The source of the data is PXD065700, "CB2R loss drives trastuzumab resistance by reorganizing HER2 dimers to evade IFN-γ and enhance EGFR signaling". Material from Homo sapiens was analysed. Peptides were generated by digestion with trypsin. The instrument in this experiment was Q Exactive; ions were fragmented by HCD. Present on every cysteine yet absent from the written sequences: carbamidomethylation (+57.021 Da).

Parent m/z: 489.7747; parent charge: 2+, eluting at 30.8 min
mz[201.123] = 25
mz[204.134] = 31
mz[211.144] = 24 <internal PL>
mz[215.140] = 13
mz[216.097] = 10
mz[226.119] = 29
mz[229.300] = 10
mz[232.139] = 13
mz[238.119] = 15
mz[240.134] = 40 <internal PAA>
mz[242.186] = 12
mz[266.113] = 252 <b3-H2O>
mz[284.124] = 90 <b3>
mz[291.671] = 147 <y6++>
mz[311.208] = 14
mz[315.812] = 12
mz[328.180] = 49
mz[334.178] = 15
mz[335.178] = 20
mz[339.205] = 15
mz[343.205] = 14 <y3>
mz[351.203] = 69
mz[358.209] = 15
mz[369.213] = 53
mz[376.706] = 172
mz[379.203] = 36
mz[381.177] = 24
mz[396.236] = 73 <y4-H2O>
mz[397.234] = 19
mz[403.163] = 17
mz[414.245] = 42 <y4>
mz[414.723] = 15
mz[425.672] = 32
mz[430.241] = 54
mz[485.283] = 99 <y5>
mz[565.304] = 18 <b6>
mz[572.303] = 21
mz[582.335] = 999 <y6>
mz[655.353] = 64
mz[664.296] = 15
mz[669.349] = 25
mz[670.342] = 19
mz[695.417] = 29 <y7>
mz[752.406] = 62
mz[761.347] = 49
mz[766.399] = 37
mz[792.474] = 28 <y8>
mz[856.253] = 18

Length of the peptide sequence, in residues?
The peptide is 10 residues long.

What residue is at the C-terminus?
A, that is, alanine.

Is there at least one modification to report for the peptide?
No, there is none to report.

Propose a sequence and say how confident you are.
1. EGPLPAARPA (0.99)